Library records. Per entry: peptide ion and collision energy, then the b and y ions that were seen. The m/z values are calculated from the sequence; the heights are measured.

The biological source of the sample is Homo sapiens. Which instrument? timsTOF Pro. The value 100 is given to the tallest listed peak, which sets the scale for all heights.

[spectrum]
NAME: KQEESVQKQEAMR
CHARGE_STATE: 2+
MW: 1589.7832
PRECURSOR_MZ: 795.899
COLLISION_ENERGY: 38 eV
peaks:
634.2977 = 100% y5
306.1594 = 77% y2
762.3927 = 70% y6
829.4050 = 57% b7
957.5000 = 48% b8
701.3464 = 24% b6

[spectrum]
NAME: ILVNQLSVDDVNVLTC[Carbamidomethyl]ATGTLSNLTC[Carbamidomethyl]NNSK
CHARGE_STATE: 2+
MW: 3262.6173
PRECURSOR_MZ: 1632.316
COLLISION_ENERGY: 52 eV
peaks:
723.3090 = 100% y6
568.3453 = 54% b5
681.4294 = 51% b6
1308.6212 = 42% y12
1097.5837 = 38% b10
950.4360 = 27% y8
1480.7061 = 25% y14
982.5568 = 23% b9
1196.6521 = 22% b11
1409.6689 = 22% y13
836.3931 = 20% y7
1522.8475 = 14% b14
867.5298 = 11% b8
1150.5521 = 11% y10
622.2614 = 10% y5
768.4614 = 10% b7
1623.8953 = 10% b15
1037.4680 = 9% y9
1409.7634 = 9% b13

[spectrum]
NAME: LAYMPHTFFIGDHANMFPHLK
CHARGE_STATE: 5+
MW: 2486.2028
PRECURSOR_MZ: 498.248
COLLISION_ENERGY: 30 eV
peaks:
494.3085 = 100% y4
479.2323 = 95% b4
772.4174 = 93% y6
397.2558 = 91% y3
481.2336 = 85% b8++
641.3770 = 84% y5
633.8060 = 64% y11++
260.1969 = 63% y2
837.4165 = 56% y14++
801.3821 = 53% b14++
1094.5564 = 53% y9
957.4975 = 47% y8
886.4604 = 46% y7
1004.9962 = 27% y17++

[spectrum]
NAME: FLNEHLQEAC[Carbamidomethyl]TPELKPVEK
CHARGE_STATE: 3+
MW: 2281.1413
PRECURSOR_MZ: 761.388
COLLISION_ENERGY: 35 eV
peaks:
470.2791 = 100% y8++
441.7271 = 60% b7++
1040.5986 = 60% y9
472.2766 = 56% y4
520.8030 = 50% y9++
276.1554 = 48% y2
1011.4894 = 47% b8
636.3369 = 46% y11++
641.3042 = 44% b5
541.7669 = 43% b9++
842.4982 = 42% y7
672.3061 = 40% b11++
321.1557 = 39% b5++
506.2484 = 39% b8++
1011.5016 = 34% y17++
939.5510 = 31% y8
1343.6049 = 23% b11
1200.6293 = 22% y10
1082.5265 = 19% b9
375.2027 = 11% b3
713.4556 = 11% y6
504.2453 = 9% b4
1242.5571 = 9% b10

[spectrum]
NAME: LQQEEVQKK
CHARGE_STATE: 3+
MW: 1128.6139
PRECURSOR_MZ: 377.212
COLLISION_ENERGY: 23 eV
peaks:
508.7722 = 100% y8++
275.2078 = 97% y2
403.2664 = 86% y3
631.3774 = 78% y5
760.4199 = 65% y6
502.3347 = 58% y4
444.7429 = 50% y7++
242.1499 = 44% b2
499.2511 = 34% b4
370.2085 = 29% b3